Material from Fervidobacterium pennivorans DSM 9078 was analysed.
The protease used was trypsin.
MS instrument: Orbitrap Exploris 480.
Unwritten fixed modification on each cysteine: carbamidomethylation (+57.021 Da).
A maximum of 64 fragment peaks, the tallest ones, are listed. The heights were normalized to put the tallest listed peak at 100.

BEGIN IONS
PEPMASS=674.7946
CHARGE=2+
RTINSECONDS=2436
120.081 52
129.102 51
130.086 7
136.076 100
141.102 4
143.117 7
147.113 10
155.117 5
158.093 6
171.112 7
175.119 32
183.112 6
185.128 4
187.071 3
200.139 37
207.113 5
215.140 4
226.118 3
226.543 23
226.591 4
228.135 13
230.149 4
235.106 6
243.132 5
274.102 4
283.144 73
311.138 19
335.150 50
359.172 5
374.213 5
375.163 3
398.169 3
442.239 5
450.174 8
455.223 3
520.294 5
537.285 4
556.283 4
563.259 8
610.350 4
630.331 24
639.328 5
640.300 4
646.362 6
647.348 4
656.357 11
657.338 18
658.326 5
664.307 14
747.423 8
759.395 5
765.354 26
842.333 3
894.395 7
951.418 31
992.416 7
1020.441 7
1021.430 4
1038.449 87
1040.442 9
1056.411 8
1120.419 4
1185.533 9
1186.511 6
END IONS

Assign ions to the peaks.
ion	m/z
y1 +R	175.119
y2 +C	335.150
y3 +D	450.174
y4 +I	563.259
y5 +T	664.307
y6 +T	765.354
y7 +E	894.395
y8 +G	951.418
y9 +S	1038.449
b2 +YF	311.138
b3 +S	398.169
y1-NH3	158.093
y9-H2O	1020.441
y9-NH3	1021.430
a2	283.144
int(GE)	187.071
int(FS-CO)	207.113
int(TI)	215.140
int(FS)	235.106
int(SGE)	274.102
imm(F)	120.081
imm(Y)	136.076

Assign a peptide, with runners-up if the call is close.
YFSGETTIDCR
Confidence in the match: 0.99
Alternatives: nothing close